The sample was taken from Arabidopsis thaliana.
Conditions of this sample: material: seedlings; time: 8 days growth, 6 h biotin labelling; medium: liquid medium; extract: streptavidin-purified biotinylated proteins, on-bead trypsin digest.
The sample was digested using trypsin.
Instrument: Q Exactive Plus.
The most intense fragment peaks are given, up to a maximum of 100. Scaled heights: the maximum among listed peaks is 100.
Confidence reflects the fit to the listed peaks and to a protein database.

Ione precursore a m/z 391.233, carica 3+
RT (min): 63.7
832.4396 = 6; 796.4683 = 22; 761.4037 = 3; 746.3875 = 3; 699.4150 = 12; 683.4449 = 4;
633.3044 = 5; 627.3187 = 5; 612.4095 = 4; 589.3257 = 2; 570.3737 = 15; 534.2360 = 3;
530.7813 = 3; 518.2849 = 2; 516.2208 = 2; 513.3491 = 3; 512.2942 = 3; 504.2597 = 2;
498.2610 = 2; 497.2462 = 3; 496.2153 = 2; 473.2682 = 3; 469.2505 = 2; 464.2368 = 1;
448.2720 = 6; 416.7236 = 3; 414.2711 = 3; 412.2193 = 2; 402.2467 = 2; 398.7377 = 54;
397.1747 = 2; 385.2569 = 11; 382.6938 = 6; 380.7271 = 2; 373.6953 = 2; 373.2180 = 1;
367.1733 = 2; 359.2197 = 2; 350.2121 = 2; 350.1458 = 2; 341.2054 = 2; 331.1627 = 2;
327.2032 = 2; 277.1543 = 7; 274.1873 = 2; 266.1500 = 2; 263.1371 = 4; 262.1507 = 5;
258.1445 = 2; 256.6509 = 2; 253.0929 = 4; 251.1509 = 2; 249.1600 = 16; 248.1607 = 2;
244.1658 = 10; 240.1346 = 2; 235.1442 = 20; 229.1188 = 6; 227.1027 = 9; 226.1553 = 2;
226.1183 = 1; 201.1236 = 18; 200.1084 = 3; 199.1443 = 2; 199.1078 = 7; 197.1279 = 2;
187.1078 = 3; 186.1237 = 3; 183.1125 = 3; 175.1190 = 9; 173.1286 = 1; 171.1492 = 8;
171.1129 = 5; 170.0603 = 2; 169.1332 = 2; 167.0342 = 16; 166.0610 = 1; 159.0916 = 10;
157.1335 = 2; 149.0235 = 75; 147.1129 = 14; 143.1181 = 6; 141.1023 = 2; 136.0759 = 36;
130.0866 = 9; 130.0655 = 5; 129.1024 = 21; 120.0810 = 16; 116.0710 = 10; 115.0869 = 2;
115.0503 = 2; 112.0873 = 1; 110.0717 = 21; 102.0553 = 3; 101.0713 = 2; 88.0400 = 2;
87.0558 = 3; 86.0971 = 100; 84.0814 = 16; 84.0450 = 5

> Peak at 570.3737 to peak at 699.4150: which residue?
The interval measures 129.0413 and matches glutamate (E), residue mass 129.0426.

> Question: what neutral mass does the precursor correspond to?
Evaluating 3 × (m/z − 1.00728) gives 1170.677 Da.

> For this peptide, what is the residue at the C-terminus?
Arginine (R).

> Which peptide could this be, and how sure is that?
{"IYVPEGKPLR": "99%"}

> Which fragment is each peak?
86.0971: immonium L/I, 398.7377: y(7)(2+), 136.0759: immonium Y, 796.4683: y(7), 249.1600: a(2), 84.0814: immonium K-NH3, 570.3737: y(5), 699.4150: y(6), 385.2569: y(3), 175.1190: y(1), 277.1543: b(2), 448.2720: y(8)(2+), 84.0450: immonium E-H2O, 102.0553: immonium E, 513.3491: y(4), 350.2121: y(6)(2+), 341.2054: y(6)-H2O(2+), 412.2193: internal PEGK, 112.0873: immonium R-NH3

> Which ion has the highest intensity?
m/z 86.0971 is immonium L/I: the immonium ion of leucine or isoleucine.

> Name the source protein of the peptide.
Pyruvate decarboxylase 2 (PDC2, Q9FFT4), residues 393 to 402 (shared; other genes: 2).